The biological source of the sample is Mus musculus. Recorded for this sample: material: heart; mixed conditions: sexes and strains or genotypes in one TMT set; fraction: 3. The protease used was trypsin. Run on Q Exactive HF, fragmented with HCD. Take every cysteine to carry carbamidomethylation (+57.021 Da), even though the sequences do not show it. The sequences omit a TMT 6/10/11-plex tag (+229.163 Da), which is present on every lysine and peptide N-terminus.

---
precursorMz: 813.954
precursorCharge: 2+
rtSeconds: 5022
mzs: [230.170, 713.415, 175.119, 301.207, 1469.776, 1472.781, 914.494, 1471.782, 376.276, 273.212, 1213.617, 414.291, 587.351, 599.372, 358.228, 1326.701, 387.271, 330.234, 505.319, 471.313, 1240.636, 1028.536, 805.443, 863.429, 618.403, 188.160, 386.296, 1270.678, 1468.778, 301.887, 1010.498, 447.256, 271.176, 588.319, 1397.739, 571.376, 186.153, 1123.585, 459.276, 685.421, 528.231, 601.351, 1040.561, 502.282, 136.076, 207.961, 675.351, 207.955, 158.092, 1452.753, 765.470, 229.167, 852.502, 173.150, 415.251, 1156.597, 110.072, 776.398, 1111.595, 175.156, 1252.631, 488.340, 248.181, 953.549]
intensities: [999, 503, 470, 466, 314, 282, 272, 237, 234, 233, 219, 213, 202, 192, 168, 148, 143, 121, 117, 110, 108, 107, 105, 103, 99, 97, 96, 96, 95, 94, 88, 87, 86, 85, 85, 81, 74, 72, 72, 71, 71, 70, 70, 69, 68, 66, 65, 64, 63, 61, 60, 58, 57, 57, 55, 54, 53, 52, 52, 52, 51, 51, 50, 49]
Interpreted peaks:
mz,ion
175.119,y1
387.271,y3
587.351,y5
914.494,y8
1028.536,y9
1156.597,y10
1213.617,y11
1326.701,y12
301.207,b1
414.291,b2
471.313,b3
599.372,b4
713.415,b5
1040.561,b8
1111.595,b9
1240.636,b10
158.092,y1-17
271.176,y2-17
273.212,a1
386.296,a2
571.376,a4
685.421,a5
805.443,precursor-17^2
528.231,internal PTQ[Deamidated]AE
230.170,tag ion
Candidate peptides:
- ALGQNPTQ[Deamidated]AEVLR (confidence 98%)
Modifications: deamidation on Q8 | Formula: C67[13C]4H120N19[15N]O23 | Calculated monoisotopic mass: 1625.8940 Da | Intensity explained: 58% | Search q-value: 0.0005 | Protein: Myosin light chain 3 (Myl3, P09542) | Order taken from the database: P6-Q8, V11-L12